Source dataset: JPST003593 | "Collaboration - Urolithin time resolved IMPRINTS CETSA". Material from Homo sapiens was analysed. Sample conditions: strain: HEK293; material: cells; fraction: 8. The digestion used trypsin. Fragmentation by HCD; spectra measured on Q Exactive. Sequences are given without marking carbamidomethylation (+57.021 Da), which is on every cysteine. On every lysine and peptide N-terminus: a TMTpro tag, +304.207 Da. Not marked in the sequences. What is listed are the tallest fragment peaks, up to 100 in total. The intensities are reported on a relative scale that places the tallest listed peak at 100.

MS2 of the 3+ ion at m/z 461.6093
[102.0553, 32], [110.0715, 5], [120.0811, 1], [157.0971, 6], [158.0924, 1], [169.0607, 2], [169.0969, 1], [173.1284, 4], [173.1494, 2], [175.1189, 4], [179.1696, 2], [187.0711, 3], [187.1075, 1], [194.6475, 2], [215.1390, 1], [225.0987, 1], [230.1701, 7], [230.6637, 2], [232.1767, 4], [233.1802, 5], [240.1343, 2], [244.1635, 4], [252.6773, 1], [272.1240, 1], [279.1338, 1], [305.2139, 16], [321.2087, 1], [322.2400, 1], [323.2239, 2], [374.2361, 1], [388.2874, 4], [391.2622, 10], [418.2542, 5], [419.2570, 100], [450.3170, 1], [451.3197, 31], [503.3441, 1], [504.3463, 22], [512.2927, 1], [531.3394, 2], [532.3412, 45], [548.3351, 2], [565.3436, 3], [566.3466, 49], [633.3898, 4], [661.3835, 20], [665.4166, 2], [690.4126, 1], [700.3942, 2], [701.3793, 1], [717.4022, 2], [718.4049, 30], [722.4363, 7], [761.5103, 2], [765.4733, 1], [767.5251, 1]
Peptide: NIEGVDK [99%]
Calculated monoisotopic mass: 1381.8062 Da | Explained intensity: 83% | Backbone bonds with an ion: 6 of 6 | Protein match: Protein phosphatase 1 regulatory subunit 7 (PPP1R7, Q15435) | Protein's organism: Homo sapiens | Precursor neutral mass: 1381.806 Da | Residues whose order the peaks leave open: none
Fragment ions:
m/z 451.32: y_1
m/z 566.35: y_2
m/z 665.42: y_3
m/z 722.44: y_4
m/z 419.26: b_1
m/z 532.34: b_2
m/z 661.38: b_3
m/z 718.40: b_4
m/z 548.34: y_2-H2O
m/z 700.39: b_4-H2O
m/z 701.38: b_4-NH3
m/z 391.26: a_1
m/z 504.35: a_2
m/z 633.39: a_3
m/z 690.41: a_4
m/z 157.10: internal-GV
m/z 169.06: internal-EG-H2O
m/z 187.07: internal-EG
m/z 272.12: internal-GVD
m/z 102.06: Imm-E
m/z 305.21: cleaved tag